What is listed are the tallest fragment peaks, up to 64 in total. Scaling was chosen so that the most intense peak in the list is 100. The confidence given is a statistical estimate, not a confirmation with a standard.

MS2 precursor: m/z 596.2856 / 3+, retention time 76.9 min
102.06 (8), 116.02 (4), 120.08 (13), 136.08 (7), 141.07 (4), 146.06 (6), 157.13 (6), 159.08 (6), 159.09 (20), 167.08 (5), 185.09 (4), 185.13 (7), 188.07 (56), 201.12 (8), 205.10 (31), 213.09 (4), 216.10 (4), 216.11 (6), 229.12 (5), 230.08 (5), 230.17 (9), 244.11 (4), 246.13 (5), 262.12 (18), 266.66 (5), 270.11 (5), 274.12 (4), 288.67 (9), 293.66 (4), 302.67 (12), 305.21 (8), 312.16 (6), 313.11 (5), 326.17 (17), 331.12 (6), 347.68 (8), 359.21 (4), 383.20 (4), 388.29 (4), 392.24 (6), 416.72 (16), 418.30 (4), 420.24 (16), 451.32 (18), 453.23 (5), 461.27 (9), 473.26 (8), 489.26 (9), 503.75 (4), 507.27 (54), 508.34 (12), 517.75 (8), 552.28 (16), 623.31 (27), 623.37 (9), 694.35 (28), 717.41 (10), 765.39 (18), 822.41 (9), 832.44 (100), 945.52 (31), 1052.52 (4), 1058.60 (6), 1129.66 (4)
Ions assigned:
y1: 205.10
b4: 694.35
b3: 623.31
imm W: 159.09
y2: 262.12
b5: 765.39
b2: 552.28
b6: 822.41
intact tag: 305.21
imm E: 102.06
b1: 392.24
y2-H2O: 244.11
Peptide: [TMTpro]-SC[Carbamidomethyl]AAAGTEC[Carbamidomethyl]LISGW - 0.99
Calculated monoisotopic mass: 1785.8350 Da; Mass error: -0.0 ppm; Share of listed intensity explained: 25%; Backbone bonds with an ion: 8 of 13; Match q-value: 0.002; From protein: Trypsin (P00761); Position in protein: 116-129; Species: Sus scrofa; Precursor neutral mass: 1785.835 Da; Specificity: one end was not made by the enzyme; Order not shown by the fragments: T7-S12

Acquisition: This one is from Arabidopsis thaliana. Sample conditions: material: seedlings; medium: MS solid medium. The proteins were cleaved with trypsin. Acquisition: HCD on Q Exactive HF.